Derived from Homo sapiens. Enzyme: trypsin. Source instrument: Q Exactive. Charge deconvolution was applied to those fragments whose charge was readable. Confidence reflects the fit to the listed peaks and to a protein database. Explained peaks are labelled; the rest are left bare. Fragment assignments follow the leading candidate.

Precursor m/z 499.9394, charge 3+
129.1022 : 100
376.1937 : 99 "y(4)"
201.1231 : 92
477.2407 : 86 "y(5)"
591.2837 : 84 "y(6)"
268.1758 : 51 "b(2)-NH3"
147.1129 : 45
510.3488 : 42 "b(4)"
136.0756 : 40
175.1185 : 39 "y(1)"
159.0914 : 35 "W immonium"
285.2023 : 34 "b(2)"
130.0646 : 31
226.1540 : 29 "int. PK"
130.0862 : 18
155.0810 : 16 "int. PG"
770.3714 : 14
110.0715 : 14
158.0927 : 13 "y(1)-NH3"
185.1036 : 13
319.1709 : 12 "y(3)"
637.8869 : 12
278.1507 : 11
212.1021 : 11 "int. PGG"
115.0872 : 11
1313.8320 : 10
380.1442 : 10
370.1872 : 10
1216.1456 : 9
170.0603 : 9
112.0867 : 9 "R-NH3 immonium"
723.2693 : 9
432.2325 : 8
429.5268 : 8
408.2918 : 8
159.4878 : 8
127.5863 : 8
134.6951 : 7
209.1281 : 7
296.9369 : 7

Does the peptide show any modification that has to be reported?
No.

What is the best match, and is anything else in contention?
KRPKPGGWNTGGSR
Chance of being right: 0.99
Runners-up: none found

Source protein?
Major prion protein (PRNP, P04156), residues 24 to 37.

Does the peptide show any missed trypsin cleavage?
Count: 1. Location: after K1.

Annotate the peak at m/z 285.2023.
Peak m/z 285.2023 -> b(2): the first 2 residues (KR), charge 1+.

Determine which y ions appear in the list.
y1, y3, y4, y5 and y6.